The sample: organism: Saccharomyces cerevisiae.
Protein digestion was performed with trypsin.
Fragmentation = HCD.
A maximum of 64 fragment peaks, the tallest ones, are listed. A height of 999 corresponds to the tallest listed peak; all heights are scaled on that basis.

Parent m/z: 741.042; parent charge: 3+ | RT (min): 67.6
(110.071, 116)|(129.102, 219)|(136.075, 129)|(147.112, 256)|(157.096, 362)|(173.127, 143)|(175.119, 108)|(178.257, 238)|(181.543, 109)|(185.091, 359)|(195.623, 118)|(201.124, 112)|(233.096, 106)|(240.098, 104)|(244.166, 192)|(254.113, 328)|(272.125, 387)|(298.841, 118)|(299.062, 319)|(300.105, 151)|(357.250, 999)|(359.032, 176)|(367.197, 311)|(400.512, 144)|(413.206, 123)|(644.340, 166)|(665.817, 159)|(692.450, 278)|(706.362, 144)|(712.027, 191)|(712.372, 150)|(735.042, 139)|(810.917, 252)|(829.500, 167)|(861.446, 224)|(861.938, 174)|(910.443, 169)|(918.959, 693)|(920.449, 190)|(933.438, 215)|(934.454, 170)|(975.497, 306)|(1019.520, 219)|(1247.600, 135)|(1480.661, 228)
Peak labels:
ion	m/z
y1	147.112
y3	357.250
y6	692.450
y7	829.500
y15(2+)	810.917
y16(2+)	861.446
y17(2+)	918.959
y18(2+)	975.497
y20(3+)	712.027
b2	185.091
b3	272.125
y1-H2O	129.102
y17-NH3(2+)	910.443
b3-H2O	254.113
b4-H2O	367.197
a2	157.096
p-H2O(3+)	735.042
internal SI-CO	173.127
internal SI	201.124
internal PSID	413.206
imm. H	110.071
Possible sequences:
1) SPSIDTSSSESNSLHHVVPIK (90%)
Modifications: none
Formula: C94H153N27O35
Bonds covered: 10 of 20
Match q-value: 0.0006